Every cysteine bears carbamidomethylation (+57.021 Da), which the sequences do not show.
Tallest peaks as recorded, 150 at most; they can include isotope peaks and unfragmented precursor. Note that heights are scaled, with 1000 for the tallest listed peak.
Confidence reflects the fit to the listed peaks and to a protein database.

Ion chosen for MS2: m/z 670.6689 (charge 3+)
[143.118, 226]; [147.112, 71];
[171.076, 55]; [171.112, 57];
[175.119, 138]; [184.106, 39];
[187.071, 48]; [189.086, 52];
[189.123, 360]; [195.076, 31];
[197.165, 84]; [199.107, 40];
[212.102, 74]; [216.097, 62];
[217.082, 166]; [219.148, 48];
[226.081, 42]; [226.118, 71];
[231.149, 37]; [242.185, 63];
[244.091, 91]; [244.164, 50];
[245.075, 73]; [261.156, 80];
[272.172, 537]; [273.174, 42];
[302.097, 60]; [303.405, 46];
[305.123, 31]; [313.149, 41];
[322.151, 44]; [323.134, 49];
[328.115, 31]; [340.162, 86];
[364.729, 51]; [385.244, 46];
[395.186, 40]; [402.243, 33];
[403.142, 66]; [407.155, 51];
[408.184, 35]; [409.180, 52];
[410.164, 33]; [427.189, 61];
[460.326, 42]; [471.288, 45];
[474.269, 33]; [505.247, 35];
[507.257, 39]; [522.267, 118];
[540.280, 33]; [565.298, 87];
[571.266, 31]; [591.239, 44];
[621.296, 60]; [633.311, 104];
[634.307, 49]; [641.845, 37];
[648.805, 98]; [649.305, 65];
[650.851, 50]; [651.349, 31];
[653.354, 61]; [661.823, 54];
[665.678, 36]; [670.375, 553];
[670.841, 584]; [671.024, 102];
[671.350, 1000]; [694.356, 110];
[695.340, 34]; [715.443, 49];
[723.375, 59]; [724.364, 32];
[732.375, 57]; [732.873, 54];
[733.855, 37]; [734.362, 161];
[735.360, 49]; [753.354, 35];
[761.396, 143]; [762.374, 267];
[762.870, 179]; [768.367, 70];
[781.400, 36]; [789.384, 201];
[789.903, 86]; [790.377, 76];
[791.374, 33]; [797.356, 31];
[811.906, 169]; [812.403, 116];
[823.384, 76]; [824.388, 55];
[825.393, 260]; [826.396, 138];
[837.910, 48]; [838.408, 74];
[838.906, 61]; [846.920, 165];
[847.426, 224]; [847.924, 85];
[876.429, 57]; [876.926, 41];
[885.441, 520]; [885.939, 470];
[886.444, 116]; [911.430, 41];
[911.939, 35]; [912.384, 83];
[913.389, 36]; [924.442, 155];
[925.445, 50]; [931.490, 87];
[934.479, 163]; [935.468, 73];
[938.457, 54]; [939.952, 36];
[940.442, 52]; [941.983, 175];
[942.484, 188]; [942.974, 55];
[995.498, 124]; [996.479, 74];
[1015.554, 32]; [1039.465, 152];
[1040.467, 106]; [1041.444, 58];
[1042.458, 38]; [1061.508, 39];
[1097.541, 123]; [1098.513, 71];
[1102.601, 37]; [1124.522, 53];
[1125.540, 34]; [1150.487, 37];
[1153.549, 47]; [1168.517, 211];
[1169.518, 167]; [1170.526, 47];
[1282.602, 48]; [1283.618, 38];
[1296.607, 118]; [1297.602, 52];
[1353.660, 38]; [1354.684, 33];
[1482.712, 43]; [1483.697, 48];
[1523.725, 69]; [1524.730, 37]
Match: NPQSILKPHSPTYNDEGL (99%)
Modifications: none
Error: -0.3 ppm
Backbone bonds with an ion: 12 of 17
Protein: Ubiquinol-cytochrome c reductase complex assembly factor 1 (UQCC1, Q9NVA1)
Position in protein: 282-299
Taxon: Homo sapiens
Peak identities: 171.11 y2-H2O | 184.11 a2 | 189.12 y2 | 195.08 b2-NH3 | 212.10 b2 | 322.15 b3-H2O | 323.13 b3-NH3 | 340.16 b3 | 409.18 b4-H2O | 410.16 b4-NH3 | 427.19 b4 | 522.27 b5-H2O | 540.28 b5 | 641.85 b12-H2O²⁺ | 650.85 b12²⁺ | 651.35 b12²⁺ iso1 | 653.35 b6 | 723.38 b13-H2O²⁺ | 732.38 b13²⁺ | 732.87 b13²⁺ iso1 | 837.91 b15-H2O²⁺ | 838.41 b15-NH3²⁺ | 838.91 b15-NH3²⁺ iso1 | 846.92 b15²⁺ | 847.43 b15²⁺ iso1 | 847.92 b15²⁺ iso2 | 911.43 b16²⁺ | 911.94 b16²⁺ iso1 | 939.95 b17²⁺ | 1015.55 b9 | 1102.60 b10

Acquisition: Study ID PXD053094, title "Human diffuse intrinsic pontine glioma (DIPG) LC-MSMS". The sample analysed here came from Homo sapiens. The digesting enzyme was trypsin. MS2 spectra: HCD, acquired on Q Exactive HF.